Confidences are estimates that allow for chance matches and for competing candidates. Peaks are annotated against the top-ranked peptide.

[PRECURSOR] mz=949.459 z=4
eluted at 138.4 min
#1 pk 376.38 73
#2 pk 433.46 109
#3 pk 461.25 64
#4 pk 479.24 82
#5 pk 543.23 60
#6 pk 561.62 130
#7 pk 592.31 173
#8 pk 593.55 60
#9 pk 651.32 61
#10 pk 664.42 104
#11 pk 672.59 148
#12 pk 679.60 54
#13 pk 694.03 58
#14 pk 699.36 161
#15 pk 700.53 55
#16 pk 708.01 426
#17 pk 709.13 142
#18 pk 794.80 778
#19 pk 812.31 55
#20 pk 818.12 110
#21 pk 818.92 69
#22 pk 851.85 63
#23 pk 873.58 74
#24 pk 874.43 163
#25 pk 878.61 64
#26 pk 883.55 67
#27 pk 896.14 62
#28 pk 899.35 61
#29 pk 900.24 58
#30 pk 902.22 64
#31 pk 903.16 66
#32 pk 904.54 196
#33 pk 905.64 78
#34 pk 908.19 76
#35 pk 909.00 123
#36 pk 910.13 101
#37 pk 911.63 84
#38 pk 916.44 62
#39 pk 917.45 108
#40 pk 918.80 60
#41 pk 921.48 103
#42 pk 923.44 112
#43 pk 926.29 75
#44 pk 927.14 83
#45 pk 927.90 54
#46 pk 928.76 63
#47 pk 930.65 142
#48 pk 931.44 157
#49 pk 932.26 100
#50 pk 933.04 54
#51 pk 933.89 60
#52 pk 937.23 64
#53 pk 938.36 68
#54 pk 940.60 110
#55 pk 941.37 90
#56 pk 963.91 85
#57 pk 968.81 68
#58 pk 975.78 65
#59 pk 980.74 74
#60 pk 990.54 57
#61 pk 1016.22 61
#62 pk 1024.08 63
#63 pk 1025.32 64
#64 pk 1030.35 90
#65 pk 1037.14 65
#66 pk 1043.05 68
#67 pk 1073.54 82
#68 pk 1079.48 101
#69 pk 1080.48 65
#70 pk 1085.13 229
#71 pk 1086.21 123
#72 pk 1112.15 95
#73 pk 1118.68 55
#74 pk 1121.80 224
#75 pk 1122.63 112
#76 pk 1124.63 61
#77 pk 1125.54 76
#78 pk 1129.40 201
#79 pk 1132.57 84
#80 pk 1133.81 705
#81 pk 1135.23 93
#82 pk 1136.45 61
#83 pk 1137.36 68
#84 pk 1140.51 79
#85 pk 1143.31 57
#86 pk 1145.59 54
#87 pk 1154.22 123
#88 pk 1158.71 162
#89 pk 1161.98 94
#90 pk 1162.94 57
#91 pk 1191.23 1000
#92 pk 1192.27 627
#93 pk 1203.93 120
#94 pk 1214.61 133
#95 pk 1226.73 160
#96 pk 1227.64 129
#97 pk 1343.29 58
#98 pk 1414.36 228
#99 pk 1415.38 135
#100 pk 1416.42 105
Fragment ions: 1085.13 y17^2, 1191.23 y19^2 +PD, 794.80 y19^3, 1226.73 y20^2 +A, 818.12 y20^3, 1343.29 b11, 1414.36 b12 +A, 918.80 b16^2, 1073.54 b19^2 +VIP, 937.23 b8-H2O, 927.14 a8, 708.01 y4 or b12^2, 1133.81 y18-H2O^2 or y18-NH3^2, 1415.38 b12 13C
Potential peptides:
  AHMEDNC(cam)PQFLAPDPLVIPMNHETEVTFQGK(tmt) - 0.90
PTMs: carbamidomethylation on C7 and a TMT 6/10/11-plex tag on K31 | Elemental formula: C164[13C]4H257N42[15N]O51S3 | Calculated monoisotopic mass: 3793.8105 Da | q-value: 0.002

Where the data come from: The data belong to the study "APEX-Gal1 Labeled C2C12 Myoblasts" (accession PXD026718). In terms of species, the sample is from Mus musculus. Sample conditions: strain: C2C12; material: myoblast cells; treatment: APEX-galectin-1 proximity labeling; extract: streptavidin enrichment of biotinylated proteins. The protease here was trypsin. Recorded with CID fragmentation (instrument: Orbitrap Fusion). Expect fragment mass errors of up to 0.5 m/z.